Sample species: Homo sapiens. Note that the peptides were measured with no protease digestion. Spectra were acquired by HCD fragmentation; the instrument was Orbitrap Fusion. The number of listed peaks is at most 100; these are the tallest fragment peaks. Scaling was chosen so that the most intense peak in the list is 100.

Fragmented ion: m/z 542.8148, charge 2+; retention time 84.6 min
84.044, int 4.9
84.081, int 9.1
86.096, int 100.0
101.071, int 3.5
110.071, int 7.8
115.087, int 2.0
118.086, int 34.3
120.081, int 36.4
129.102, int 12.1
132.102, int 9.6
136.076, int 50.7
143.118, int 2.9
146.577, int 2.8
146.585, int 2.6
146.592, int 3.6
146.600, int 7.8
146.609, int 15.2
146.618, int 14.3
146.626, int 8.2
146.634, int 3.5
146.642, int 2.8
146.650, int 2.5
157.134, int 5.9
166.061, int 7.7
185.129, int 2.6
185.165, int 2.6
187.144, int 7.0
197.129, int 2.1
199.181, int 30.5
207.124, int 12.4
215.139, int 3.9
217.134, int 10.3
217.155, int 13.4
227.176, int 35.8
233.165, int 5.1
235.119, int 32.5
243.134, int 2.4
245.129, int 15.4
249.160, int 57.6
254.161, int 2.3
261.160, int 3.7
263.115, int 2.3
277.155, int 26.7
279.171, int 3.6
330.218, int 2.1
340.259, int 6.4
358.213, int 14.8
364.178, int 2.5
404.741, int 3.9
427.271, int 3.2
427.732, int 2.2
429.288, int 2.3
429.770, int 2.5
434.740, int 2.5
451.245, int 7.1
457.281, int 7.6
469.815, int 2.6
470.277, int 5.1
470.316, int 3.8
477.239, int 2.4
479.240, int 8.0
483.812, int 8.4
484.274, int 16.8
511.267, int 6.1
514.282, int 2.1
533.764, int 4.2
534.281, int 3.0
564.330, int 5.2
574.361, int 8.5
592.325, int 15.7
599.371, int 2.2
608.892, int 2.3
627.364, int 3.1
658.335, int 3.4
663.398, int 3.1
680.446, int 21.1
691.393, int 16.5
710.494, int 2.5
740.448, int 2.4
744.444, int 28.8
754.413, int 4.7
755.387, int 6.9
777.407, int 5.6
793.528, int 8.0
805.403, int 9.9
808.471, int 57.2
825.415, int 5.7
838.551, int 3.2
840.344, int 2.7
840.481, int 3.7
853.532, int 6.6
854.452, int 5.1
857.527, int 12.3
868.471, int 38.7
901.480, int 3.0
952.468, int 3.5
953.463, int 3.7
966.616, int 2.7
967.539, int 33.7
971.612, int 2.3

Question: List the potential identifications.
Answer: YIPHPFLVV
ID confidence: 95%

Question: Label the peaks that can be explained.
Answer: {"immonium L/I": 86.096, "a2": 249.160, "y7": 808.471, "immonium Y": 136.076, "b7": 868.471, "immonium F": 120.081, "y1": 118.086, "b8": 967.539, "int(PH)": 235.119, "b2": 277.155, "b8²⁺": 484.274, "int(PHPFLV)": 691.393, "int(PHPFL)": 592.325, "int(PF)": 245.129, "int(PFL)": 358.213, "y2": 217.155, "int(PH-CO)": 207.124, "int(PF-CO)": 217.134, "y5": 574.361, "int(PHPF)": 479.240, "immonium H": 110.071, "int(PFLV)": 457.281, "b6": 755.387, "b4": 511.267, "int(FL-CO)": 233.165, "y7²⁺": 404.741, "int(FL)": 261.160, "a7": 840.481, "b7²⁺": 434.740}